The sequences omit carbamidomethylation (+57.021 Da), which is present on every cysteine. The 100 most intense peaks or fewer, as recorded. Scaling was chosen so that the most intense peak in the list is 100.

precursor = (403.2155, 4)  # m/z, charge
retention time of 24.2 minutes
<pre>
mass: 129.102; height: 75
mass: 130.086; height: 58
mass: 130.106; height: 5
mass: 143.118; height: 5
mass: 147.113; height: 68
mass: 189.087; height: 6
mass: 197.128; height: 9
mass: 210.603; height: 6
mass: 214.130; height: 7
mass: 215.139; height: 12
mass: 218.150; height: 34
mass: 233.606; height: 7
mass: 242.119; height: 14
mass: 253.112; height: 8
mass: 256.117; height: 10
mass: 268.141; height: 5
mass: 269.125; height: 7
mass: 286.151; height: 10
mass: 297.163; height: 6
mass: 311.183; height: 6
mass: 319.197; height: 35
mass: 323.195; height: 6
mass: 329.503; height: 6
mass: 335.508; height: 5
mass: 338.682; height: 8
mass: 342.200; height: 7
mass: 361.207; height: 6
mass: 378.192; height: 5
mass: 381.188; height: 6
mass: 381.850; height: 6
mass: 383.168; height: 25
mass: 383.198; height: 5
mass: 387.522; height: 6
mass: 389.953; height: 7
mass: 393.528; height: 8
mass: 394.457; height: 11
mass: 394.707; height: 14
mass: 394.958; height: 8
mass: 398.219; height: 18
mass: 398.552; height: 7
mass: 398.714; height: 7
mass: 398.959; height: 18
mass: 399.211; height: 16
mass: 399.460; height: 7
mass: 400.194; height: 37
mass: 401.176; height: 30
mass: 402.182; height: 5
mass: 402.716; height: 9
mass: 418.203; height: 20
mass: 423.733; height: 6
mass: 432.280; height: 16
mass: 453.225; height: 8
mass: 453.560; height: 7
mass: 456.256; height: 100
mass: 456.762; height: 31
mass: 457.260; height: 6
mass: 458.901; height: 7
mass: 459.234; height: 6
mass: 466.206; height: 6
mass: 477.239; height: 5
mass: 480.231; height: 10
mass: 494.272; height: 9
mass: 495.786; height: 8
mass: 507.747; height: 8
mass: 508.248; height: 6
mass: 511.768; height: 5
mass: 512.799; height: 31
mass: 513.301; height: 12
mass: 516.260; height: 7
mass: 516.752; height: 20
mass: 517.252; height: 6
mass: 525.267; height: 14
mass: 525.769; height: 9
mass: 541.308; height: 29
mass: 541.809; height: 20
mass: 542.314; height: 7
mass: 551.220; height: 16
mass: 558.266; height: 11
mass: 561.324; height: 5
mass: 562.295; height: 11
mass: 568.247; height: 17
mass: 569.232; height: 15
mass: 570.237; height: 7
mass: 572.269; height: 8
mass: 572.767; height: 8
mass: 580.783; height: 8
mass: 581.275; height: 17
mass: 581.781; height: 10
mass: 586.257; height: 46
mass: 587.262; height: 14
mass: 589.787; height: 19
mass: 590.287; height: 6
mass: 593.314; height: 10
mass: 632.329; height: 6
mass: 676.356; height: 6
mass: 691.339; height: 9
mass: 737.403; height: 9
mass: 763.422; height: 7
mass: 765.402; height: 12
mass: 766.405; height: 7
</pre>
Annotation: y1 = 147.113, y2 = 218.150, y3 = 319.197, y4 = 432.280, y5 = 561.324, y8++ = 456.256, y9++ = 512.799, y9+++ = 342.200, y10++ = 541.308, y10+++ = 361.207, y13+++ = 494.272, b2 = 286.151, b3 = 401.176, b5 = 586.257, b9++ = 525.267, b10++ = 589.787, b10+++ = 393.528, y1-H2O = 129.102, y1-NH3 = 130.086, b2-H2O = 268.141, b2-NH3 = 269.125, b3-H2O = 383.168, b4-H2O++ = 256.117, b5-H2O = 568.247, b5-NH3 = 569.232, b9-H2O++ = 516.260, b9-NH3++ = 516.752, b10-H2O++ = 580.783, b10-NH3++ = 581.275, a5 = 558.266, precursor-H2O++++ = 398.714, precursor-NH3++++ = 398.959, int(LT-H2O) = 197.128, int(GR) = 214.130, int(LT) = 215.139, int(RDQ) = 400.194, int(GRHE) = 480.231, y1-H2O isotope = 130.106, precursor-NH3++++ isotope = 399.211, precursor-NH3++++ 2nd isotope = 399.460, b3 isotope = 402.182, y8++ isotope = 456.762, y8++ 2nd isotope = 457.260, y9++ isotope = 513.301, b9-NH3++ isotope = 517.252, b9++ isotope = 525.769, y10++ isotope = 541.809, y10++ 2nd isotope = 542.314, b5-NH3 isotope = 570.237, b10-NH3++ isotope = 581.781, b5 isotope = 587.262, b10++ isotope = 590.287
Proposed sequence: ERDQGLGRHELTAK
Posterior probability: 99%
Molecular formula: C66H112N24O23 | Calculated mass: 1608.8332 Da | Matched intensity: 72% | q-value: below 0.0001 | From protein: G patch domain-containing protein 1 homolog (LOC113494288, A0A7E5VJJ0) | Protein positions: 372-385 | Species: Trichoplusia ni | Observed mass: 1608.833 Da | Residues whose order the peaks leave open: G7-H9

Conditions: In terms of species, the sample is from Trichoplusia ni. Conditions of this sample: strain: High Five cells; material: purified recombinant human UBR4/KCMF1/CALM1 complex with copurified insect proteins; extract: HisTrap affinity and size-exclusion purification. Digestion was done with trypsin. Fragmentation: HCD; instrument: Orbitrap Exploris 480.